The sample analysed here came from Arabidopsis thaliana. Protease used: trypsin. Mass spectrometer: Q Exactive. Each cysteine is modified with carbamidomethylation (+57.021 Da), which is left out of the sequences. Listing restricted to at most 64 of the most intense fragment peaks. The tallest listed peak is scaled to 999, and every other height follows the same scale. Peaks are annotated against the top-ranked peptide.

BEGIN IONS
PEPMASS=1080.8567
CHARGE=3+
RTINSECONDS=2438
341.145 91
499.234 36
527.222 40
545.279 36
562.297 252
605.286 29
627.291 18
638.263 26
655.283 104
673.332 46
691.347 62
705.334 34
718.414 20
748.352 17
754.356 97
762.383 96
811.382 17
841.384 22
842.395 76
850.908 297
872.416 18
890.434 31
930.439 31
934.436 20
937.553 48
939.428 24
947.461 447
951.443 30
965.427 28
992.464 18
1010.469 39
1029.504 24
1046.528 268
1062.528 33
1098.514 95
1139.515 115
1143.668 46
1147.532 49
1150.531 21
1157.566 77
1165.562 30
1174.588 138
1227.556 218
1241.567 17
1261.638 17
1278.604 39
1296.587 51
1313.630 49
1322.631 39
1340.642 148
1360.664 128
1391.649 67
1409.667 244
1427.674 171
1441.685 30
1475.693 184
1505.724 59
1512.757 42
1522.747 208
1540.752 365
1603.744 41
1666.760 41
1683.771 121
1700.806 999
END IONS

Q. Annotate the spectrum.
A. 562.297: y5; 691.347: y6; 762.383: y7; 890.434: y8; 947.461: y9; 1046.528: y10; 1174.588: y11; 1360.664: y12; 1475.693: y13; 1603.744: y14; 1700.806: y15; 850.908: y15++; 951.443: b8; 1098.514: b9; 1227.556: b10; 1340.642: b11; 1427.674: b12; 1540.752: b13; 545.279: y5-NH3; 673.332: y6-H2O; 930.439: y9-NH3; 1029.504: y10-NH3; 1157.566: y11-NH3; 1683.771: y15-NH3; 842.395: y15-NH3++; 1322.631: b11-H2O; 1409.667: b12-H2O; 705.334: b12-H2O++; 1522.747: b13-H2O; 1512.757: a13; 341.145: PQD internal; 527.222: PQDW internal; 655.283: PQDWQ internal; 754.356: PQDWQV internal

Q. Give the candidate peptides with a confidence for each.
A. VYTDETNKFEISIPQDWQVGQAEPNGFK
How sure: 0.99

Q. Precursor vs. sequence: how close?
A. That is an error of +2.2 ppm, since the calculated m/z is 1080.8543.

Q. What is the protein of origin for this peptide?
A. PsbP domain-containing protein 3, chloroplastic (PPD3, Q9S720), residues 90 to 117.

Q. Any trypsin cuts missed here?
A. 1 in total, after K8.